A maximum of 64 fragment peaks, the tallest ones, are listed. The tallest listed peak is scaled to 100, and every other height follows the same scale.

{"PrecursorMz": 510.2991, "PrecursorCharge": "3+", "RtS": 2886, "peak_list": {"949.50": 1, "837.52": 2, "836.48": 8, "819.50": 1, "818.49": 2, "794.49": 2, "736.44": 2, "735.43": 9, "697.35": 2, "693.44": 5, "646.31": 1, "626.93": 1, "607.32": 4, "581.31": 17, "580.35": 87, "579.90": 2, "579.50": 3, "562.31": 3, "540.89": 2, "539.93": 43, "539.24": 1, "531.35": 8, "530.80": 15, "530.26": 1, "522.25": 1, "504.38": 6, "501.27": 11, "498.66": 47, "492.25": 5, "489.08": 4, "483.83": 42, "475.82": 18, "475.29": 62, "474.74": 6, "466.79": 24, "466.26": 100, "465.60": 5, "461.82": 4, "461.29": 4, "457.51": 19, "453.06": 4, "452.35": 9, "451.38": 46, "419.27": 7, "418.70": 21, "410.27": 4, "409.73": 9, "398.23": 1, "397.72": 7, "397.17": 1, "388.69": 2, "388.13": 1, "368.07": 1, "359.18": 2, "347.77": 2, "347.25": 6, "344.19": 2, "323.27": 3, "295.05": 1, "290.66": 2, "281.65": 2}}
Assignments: 466.26 [b6-H2O++] | 580.35 [y2+] | 475.29 [b6++] | 451.38 [y1+] | 539.93 [b7++] | 418.70 [b5++] | 581.31 [y2+ isotope] | 530.80 [b7-H2O++] | 409.73 [b5-H2O++] | 452.35 [y1+ isotope] | 735.43 [b4+] | 836.48 [b5+] | 397.72 [y4++] | 419.27 [b1+] | 347.25 [y3++] | 693.44 [y3+] | 492.25 [a2+] | 607.32 [b3+] | 461.82 [y5++] | 562.31 [y2-H2O+] | 818.49 [b5-H2O+] | 359.18 [b4-H2O++] | 736.44 [b4+ isotope] | 837.52 [b5+ isotope] | 794.49 [y4+] | 949.50 [b6+] | 819.50 [b5-H2O+ isotope]
Peptide call: (+304.21)-NTSQTLEK(+304.21)
Reliability: confident
Elemental formula: C53[13C]14H115N13[15N]4O22; Theoretical neutral mass: 1527.8754 Da; Mass error: +0.1 ppm; From protein: Alkaline shock protein 23 (KY5_1753c, A0A291Q4V4); Location: 8-15; Order not shown by the fragments: T2-S3

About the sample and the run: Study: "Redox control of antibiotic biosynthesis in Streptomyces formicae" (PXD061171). The material is from Streptomyces formicae. Conditions of this sample: material: whole-cell biomass; medium: SFM agar; time: 5 days growth. The proteins had been digested by trypsin. The spectra come from Orbitrap Eclipse, and fragmentation was by CID. Fragment masses are of low resolution, good to about 0.5 m/z.